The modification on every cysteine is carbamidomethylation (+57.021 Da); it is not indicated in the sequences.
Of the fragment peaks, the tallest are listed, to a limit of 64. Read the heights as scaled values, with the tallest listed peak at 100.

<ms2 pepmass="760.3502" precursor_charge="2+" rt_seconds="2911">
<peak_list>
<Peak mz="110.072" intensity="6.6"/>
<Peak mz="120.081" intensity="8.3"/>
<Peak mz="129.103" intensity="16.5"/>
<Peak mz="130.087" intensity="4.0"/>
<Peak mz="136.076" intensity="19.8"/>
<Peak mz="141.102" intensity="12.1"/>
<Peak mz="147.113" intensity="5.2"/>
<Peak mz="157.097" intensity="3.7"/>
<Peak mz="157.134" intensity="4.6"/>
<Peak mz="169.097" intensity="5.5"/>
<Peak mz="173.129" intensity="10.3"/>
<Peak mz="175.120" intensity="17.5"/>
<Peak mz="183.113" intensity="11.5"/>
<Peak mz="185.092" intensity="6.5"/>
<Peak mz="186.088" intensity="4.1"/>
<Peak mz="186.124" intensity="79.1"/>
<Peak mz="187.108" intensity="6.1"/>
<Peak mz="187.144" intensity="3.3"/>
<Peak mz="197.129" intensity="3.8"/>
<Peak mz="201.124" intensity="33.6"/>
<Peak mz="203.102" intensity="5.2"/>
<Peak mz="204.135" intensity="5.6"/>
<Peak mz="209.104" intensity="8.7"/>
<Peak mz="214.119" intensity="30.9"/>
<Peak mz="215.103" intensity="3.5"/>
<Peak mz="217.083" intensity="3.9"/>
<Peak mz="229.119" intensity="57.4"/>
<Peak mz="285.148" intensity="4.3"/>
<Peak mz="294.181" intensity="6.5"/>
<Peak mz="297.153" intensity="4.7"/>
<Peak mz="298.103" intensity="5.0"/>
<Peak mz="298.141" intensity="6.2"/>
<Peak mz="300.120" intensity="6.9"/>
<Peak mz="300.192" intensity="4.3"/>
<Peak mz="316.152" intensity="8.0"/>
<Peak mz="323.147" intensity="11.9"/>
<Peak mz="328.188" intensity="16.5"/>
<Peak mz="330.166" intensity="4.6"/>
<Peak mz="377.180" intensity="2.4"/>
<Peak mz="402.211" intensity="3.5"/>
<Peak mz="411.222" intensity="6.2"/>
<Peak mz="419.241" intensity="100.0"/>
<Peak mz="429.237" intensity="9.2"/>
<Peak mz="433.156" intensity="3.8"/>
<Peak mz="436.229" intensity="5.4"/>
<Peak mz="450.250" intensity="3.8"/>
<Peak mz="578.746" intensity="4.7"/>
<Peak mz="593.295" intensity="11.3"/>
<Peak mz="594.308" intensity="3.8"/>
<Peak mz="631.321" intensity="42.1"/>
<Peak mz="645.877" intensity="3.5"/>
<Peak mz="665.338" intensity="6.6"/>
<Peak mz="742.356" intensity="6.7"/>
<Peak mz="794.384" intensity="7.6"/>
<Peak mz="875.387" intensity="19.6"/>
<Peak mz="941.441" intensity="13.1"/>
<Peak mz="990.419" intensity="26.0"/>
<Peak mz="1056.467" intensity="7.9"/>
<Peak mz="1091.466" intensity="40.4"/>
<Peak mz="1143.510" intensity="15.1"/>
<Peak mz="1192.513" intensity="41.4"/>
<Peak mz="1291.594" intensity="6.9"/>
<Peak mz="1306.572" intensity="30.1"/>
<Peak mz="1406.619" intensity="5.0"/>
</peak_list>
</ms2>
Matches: {"LDVTTDDEPDPFR": 0.99}
PTMs: none | Elemental formula: C65H98N16O26 | Monoisotopic mass: 1518.6838 Da | Error: +1.3 ppm | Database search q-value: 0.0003 | Precursor neutral mass: 1518.686 Da | Stretches of unproven order: D7-E8, P9-D10, P11-F12
Annotated peaks:
y1	175.12
y3	419.24
y5	631.32
y7	875.39
y8	990.42
y9	1091.47
y10	1192.51
y11	1291.59
y12	1406.62
b2	229.12
b3	328.19
b4	429.24
y3-NH3	402.21
y6-H2O	742.36
b4-H2O	411.22
a2	201.12
a3	300.19
int TT-H2O	185.09
int DV-CO	187.11
int TT	203.10
int DV	215.10
int TD	217.08
int DVT-H2O	298.14
int DVT	316.15
int TTDD	433.16
imm(F)	120.08

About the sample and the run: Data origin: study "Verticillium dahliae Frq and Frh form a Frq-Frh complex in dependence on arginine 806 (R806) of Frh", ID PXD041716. organism=Verticillium dahliae JR2. Experimental condition: strain: JR2; material: mycelium; medium: simulated xylem medium (liquid); time: 2 days. Protease: trypsin. Acquisition: HCD on Q Exactive HF.